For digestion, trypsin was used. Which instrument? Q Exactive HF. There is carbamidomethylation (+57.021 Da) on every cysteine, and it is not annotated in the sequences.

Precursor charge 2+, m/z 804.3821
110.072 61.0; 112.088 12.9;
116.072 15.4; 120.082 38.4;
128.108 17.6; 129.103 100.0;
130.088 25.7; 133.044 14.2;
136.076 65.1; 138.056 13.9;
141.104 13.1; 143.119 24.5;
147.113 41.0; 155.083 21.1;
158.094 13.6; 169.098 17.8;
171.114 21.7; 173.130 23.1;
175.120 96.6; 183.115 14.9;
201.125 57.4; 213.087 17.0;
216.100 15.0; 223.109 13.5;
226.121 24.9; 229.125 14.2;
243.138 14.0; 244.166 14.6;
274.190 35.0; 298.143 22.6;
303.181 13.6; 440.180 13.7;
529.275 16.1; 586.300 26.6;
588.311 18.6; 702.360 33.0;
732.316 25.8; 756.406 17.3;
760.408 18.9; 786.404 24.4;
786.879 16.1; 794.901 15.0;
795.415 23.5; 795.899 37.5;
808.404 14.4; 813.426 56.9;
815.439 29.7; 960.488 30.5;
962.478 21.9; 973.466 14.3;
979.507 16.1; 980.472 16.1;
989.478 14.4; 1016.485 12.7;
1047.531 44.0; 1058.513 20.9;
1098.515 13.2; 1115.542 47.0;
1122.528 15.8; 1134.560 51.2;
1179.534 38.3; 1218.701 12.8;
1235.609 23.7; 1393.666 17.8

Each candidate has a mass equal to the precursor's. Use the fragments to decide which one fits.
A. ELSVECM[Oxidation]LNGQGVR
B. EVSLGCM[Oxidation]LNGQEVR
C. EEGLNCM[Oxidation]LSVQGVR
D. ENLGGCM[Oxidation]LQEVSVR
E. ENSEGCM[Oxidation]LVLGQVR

B = EVSLGCM[Oxidation]LNGQEVR.

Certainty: 99%
What each peak is:
imm. R-NH3: 112.088
imm. C(cam): 133.044
y1-NH3: 158.094
y1: 175.120
a2: 201.125
y2: 274.190
b3-H2O: 298.143
y5: 588.311
y6: 702.360
y7: 815.439
y8: 962.478
y9-CH4SO: 1058.513
y9: 1122.528
y10: 1179.534